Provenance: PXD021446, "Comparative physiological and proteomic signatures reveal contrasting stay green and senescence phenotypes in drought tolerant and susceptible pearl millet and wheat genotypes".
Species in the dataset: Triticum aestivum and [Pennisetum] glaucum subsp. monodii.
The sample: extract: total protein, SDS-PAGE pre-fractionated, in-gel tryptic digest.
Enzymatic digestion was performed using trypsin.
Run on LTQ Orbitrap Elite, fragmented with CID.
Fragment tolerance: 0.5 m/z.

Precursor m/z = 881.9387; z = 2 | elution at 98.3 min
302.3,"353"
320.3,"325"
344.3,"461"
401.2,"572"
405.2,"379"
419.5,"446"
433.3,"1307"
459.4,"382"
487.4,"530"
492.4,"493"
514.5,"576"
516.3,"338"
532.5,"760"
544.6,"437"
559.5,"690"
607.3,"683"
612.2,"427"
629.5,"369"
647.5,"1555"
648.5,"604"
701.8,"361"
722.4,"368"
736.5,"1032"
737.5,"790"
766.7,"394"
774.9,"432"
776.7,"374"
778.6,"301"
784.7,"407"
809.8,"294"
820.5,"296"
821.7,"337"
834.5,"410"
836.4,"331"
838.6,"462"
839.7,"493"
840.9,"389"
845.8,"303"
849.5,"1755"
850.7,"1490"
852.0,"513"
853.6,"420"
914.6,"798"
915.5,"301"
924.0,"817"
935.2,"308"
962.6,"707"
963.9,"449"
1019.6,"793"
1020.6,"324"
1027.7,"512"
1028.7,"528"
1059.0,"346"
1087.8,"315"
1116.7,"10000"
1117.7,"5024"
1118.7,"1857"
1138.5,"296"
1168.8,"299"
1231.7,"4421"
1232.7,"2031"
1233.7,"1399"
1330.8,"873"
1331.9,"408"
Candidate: ITFAVDPGLLEDGMER [99%]
Modified residues: none; Formula: C77H123N19O26S; Calculated mass: 1761.8607 Da; Precursor error: +1.2 ppm; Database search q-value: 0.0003; Order not shown by the fragments: I1-A4, G13-R16
Fragment assignments: 344.3 [b3-H2O]; 433.3 [b4]; 492.4 [y4]; 514.5 [b5-H2O]; 532.5 [b5]; 607.3 [y5]; 629.5 [b6-H2O]; 647.5 [b6]; 648.5 [b6+i]; 736.5 [y6]; 849.5 [y7]; 914.6 [b9]; 915.5 [b9+i]; 962.6 [y8]; 1019.6 [y9]; 1020.6 [y9+i]; 1027.7 [b10]; 1116.7 [y10]; 1117.7 [y10+i]; 1231.7 [y11]; 1232.7 [y11+i]; 1330.8 [y12]; 1331.9 [y12+i]